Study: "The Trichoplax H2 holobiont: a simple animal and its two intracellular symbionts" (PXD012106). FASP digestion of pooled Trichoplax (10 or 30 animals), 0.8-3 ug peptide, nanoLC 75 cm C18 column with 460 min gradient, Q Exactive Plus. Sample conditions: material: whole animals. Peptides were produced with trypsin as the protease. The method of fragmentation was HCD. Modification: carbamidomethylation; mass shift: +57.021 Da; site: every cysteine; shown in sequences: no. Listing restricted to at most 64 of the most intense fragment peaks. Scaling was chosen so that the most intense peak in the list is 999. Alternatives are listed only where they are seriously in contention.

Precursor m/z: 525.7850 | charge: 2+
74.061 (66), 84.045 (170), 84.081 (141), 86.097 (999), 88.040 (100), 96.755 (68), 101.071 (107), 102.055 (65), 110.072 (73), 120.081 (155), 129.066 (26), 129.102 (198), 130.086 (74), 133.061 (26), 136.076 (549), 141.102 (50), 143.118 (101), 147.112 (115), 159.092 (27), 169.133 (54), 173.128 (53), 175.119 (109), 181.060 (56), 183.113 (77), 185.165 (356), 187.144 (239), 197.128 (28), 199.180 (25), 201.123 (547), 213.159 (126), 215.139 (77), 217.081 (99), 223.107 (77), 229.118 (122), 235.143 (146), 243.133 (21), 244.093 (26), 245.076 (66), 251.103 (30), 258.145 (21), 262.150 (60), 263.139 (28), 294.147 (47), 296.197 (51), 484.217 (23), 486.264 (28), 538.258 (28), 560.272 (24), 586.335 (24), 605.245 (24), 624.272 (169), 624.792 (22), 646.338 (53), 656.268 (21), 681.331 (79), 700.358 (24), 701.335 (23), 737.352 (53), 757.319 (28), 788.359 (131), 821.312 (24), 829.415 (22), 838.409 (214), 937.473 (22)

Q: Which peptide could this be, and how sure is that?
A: IVTISSMGSR 0.99

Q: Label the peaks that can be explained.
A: y1 (175.119); y2 (262.150); y6 (624.272); y7 (737.352); y8 (838.409); y9 (937.473); b2 (213.159); b3-H2O (296.197); a2 (185.165); imm. T (74.061); imm. L/I (86.097)

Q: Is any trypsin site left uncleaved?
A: No site was missed.

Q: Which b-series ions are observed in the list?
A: b2.

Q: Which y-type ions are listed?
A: y1, y2, y6, y7, y8 and y9.

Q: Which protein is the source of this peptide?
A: Splicing factor 3B subunit 3 (TRIADDRAFT_49802, B3RJF1, Trichoplax adhaerens), residues 981 to 990.